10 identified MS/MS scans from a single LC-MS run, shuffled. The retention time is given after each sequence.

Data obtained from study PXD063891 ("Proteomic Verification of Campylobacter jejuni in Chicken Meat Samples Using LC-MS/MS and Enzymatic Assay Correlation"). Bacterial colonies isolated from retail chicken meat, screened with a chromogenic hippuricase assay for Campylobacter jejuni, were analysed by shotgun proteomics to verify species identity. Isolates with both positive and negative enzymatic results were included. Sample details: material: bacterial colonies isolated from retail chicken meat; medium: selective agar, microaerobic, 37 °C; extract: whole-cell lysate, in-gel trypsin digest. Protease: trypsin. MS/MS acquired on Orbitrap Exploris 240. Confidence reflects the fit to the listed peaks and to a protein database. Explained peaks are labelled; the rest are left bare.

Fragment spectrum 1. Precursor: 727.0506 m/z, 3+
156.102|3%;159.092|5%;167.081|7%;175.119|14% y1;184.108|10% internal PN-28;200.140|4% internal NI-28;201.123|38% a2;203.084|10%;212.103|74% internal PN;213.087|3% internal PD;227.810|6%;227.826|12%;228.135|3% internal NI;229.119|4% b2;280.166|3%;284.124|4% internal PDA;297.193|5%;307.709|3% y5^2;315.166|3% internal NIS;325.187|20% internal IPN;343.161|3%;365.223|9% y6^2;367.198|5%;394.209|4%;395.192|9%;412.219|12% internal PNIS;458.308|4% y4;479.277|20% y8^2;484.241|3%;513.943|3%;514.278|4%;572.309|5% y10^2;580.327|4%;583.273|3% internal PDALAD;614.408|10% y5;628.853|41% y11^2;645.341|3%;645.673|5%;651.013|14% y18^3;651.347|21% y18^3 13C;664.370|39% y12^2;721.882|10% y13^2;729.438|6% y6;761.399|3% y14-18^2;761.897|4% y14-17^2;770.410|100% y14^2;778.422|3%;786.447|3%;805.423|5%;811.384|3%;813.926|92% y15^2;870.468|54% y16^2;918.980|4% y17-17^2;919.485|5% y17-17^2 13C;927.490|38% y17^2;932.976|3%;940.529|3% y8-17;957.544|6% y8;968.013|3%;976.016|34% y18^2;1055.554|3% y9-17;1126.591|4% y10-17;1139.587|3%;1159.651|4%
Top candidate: DIPNISPDALADLDDRGIIR
Conf.: 0.99
RT: 12.4 min

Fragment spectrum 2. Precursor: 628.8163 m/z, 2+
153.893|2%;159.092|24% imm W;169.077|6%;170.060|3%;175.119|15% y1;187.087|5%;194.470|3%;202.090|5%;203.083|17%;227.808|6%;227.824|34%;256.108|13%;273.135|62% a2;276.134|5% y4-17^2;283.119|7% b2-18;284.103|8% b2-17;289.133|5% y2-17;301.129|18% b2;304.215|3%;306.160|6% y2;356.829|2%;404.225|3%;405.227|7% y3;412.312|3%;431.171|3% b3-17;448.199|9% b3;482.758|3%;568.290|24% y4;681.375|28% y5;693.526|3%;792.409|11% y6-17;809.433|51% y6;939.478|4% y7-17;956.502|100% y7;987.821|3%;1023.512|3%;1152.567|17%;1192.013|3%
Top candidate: NWFQLYVMR
Conf.: 0.99
RT: 12.9 min

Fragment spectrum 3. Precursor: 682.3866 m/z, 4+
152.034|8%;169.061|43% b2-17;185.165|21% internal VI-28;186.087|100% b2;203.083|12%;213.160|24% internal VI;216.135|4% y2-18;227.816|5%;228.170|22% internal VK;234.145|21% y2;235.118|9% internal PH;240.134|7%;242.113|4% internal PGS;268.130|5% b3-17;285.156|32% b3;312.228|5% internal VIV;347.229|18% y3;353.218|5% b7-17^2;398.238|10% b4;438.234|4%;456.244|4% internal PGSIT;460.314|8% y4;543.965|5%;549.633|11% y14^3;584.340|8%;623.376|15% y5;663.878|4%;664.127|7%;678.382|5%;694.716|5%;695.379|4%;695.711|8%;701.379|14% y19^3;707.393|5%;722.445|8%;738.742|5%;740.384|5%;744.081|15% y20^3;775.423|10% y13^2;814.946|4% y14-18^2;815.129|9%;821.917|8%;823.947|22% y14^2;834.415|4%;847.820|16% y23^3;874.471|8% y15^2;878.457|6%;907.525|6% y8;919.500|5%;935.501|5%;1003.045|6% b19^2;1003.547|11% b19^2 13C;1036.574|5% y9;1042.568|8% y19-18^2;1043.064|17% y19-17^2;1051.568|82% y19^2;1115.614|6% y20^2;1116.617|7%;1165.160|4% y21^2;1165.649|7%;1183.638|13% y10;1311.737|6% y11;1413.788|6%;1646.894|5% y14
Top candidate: GQVIVKPGSITPHTKFEGQVYILSK
Conf.: 0.99
RT: 10.2 min

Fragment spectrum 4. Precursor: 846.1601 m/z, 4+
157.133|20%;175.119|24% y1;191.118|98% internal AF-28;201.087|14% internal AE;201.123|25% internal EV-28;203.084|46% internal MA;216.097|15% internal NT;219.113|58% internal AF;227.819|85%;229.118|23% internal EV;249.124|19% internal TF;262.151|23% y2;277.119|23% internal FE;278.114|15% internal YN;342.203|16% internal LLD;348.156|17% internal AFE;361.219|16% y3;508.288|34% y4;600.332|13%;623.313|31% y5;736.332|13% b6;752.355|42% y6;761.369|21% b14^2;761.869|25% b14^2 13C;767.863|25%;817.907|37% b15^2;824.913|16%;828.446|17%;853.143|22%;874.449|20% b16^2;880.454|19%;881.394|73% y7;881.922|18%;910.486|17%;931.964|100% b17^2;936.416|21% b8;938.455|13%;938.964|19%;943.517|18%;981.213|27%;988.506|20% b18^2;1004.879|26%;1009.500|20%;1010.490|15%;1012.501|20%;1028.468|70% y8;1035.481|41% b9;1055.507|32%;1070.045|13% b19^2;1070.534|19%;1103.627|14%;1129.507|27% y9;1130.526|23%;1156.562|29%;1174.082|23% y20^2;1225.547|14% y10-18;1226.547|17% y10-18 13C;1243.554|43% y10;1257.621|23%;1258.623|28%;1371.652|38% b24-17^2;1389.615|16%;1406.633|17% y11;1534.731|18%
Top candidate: KAFEEMAEVKGATELLDLYNTFEEDFVSR
Conf.: 0.99
RT: 14.4 min

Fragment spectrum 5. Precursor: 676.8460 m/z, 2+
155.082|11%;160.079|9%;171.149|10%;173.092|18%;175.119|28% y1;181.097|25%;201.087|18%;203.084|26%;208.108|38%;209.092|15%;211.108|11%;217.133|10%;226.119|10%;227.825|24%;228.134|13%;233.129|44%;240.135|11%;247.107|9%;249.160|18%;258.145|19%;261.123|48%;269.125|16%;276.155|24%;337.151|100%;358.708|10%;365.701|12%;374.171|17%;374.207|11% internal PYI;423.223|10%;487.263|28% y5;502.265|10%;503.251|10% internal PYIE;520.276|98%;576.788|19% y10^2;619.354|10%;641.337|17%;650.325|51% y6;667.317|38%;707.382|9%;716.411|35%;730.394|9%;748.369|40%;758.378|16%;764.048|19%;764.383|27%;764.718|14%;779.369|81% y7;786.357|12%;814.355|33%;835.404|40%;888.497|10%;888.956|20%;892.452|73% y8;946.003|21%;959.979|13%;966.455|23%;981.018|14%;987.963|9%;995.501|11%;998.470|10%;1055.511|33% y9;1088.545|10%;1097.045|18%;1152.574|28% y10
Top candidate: LSPYIEYGASPR
Conf.: 0.99
RT: 10.2 min

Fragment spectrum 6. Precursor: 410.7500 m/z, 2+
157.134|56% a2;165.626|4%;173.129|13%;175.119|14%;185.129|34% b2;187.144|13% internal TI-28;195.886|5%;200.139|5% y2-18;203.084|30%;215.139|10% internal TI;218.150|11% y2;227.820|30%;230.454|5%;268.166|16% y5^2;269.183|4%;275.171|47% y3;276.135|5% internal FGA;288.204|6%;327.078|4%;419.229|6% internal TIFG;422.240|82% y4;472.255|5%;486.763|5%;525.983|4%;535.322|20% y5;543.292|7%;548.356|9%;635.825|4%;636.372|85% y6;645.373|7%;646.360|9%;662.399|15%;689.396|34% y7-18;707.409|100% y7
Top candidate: IATIFGAK
Conf.: 0.99
RT: 10.3 min

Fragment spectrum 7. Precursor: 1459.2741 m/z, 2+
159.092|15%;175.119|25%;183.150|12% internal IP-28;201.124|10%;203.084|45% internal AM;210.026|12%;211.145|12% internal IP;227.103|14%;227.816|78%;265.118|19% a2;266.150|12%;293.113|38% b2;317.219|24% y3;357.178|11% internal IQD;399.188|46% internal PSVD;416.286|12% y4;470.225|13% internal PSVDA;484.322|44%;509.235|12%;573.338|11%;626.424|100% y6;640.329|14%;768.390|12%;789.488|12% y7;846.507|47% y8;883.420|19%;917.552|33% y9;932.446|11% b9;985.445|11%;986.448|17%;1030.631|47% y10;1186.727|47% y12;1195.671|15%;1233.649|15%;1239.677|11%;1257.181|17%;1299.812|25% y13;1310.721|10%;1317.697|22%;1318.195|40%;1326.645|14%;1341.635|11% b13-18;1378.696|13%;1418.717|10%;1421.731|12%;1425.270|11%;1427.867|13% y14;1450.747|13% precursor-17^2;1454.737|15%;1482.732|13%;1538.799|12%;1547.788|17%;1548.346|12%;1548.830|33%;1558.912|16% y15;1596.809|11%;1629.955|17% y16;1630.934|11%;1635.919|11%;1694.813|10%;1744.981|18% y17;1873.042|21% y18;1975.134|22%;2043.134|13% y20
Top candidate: EYIPSVDAGIQDAMQLGVLAGYPLVGIK
Conf.: 0.99
RT: 14.9 min

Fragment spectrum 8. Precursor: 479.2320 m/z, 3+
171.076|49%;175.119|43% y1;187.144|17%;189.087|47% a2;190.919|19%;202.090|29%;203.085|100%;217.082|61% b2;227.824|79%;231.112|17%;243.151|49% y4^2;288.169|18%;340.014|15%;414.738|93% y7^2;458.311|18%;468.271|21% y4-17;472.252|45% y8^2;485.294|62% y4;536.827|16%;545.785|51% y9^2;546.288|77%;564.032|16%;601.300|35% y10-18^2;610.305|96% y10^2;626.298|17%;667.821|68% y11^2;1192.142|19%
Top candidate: TDEFDTIEPGRR
Conf.: 0.99
RT: 9.2 min

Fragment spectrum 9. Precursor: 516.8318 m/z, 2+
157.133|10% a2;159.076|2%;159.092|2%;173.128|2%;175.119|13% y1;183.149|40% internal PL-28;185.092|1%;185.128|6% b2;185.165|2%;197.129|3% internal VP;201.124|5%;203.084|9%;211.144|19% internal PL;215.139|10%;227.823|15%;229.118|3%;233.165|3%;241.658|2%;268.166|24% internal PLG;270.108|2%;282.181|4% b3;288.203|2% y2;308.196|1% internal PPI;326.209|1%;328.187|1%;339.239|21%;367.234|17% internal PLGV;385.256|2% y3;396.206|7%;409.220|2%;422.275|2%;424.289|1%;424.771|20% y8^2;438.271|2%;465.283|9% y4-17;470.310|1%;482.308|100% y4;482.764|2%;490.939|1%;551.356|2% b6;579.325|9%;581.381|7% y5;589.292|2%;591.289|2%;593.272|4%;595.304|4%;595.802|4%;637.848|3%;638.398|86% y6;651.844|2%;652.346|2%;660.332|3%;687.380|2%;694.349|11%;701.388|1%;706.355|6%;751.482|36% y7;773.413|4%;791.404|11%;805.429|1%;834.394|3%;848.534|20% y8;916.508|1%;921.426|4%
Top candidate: LAPLGVPPIR
Conf.: 0.99
RT: 11.0 min

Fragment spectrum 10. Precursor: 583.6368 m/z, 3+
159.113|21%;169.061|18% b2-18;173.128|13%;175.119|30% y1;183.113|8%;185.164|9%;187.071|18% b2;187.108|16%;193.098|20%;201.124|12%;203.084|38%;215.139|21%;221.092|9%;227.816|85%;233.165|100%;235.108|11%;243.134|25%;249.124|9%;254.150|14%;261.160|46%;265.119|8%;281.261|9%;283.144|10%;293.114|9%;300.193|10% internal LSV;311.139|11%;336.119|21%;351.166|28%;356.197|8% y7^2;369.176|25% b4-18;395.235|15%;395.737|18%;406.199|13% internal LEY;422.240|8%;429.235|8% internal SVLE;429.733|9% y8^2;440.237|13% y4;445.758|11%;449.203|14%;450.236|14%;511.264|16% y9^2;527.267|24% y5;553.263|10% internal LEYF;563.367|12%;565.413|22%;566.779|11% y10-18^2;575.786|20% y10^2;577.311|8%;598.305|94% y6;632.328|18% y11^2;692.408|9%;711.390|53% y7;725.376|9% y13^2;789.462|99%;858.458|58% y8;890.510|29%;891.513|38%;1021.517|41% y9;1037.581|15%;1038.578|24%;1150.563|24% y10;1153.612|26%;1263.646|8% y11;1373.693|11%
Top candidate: EGLSVLEYFIASHGAR
Conf.: 0.99
RT: 12.8 min